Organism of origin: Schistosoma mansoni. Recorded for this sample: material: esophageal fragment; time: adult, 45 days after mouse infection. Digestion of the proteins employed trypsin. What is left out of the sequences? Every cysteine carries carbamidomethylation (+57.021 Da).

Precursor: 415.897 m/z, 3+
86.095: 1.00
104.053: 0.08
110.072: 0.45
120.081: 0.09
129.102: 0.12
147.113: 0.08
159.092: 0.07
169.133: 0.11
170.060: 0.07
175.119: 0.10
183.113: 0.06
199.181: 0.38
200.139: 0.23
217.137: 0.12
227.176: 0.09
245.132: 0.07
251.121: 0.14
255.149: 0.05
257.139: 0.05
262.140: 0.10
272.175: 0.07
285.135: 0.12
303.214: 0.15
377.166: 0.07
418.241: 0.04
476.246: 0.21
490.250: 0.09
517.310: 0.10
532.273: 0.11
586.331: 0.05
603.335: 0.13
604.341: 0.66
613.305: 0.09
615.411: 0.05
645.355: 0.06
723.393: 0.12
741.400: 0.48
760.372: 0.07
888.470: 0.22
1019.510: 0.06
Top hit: LLMFHSVDRK - 0.99
Modifications: none
Formula: C56H92N16O14S
Explained intensity: 70%
Bond coverage: 8 of 9
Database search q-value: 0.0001
Species: Schistosoma mansoni
Precursor neutral mass: 1244.669 Da
Residues whose order the peaks leave open: none
Fragment ions:
| m/z | ion |
|---|---|
| 86.095 | L/I immonium |
| 104.053 | M immonium |
| 110.072 | H immonium |
| 120.081 | F immonium |
| 129.102 | y1-H2O |
| 147.113 | y1 |
| 199.181 | a2 |
| 217.137 | int LM-CO |
| 227.176 | b2 |
| 245.132 | int LM |
| 257.139 | int FH-CO |
| 285.135 | int FH |
| 303.214 | y2 |
| 418.241 | y3 |
| 517.310 | y4 |
| 586.331 | y5-H2O |
| 604.341 | y5 |
| 723.393 | y6-H2O |
| 741.400 | y6 |
| 888.470 | y7 |
| 1019.510 | y8 |